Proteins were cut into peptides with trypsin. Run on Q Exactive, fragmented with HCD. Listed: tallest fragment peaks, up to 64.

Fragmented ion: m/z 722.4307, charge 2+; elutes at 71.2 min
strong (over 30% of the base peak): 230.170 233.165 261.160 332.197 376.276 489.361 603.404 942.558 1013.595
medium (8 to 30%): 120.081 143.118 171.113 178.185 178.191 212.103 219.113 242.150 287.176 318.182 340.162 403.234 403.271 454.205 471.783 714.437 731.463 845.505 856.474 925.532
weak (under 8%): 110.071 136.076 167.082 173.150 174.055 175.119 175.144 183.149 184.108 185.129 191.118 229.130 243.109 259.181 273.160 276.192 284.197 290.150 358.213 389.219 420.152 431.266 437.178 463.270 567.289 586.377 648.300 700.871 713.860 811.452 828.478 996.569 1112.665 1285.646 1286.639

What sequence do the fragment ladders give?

Converting the precursor at m/z 722.4307 (2+) to neutral mass gives 1442.847 Da.

Here is the y series, read from the C-terminus and starting from water plus a proton (19.018):
y1 376.276: +357.258 = K(+229.16)
y2 489.361: +113.085 = L/I
y3 603.404: +114.043 = N
y4 731.463: +128.059 = Q
y5 845.505: +114.042 = N
y6 942.558: +97.053 = P
y7 1013.595: +71.037 = A
y8 1112.665: +99.070 = V
Beyond the last y ion, up to the whole peptide (MH+): 331.19 = a gap, not read here

Take a proton (1.007) as the start and read the b series from the N-terminus:
b2 261.160: +260.153 = tentatively F + L/I, order unknown
b3 332.197: +71.037 = A
b4 431.266: +99.069 = V

Reading, N- to C-terminus: <260.153>AVAPNQNLK[+229.1629] (unresolved stretches are given as masses). L = Leu or Ile.

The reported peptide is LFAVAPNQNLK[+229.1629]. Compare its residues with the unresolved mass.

Gap 260.153 -> LF (260.152)
The whole peptide comes to 1442.845 Da, against 1442.847 measured.

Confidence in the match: 0.99
Marked peaks: y6 (942.558), b2 (261.160), b3 (332.197), y1 (376.276), a2 (233.165), intact tag (230.170), y3 (603.404), y7 (1013.595), y2 (489.361), y5 (845.505), Imm-F (120.081), y4 (731.463), int PN (212.103), int FAV (318.182), int FA (219.113), y6²⁺ (471.783), int PNQ (340.162), int AVA (242.150), y6-NH3 (925.532), y4-NH3 (714.437), int AV (171.113), a4 (403.271), int AV-CO (143.118), int PNQN (454.205), y5-NH3 (828.478), int FAVA (389.219), int NQ (243.109), y7-NH3 (996.569), int PNQNL (567.289), y6-NH3²⁺ (463.270), y3-NH3 (586.377), int FA-CO (191.118), b4 (431.266), int PN-CO (184.108), y8 (1112.665)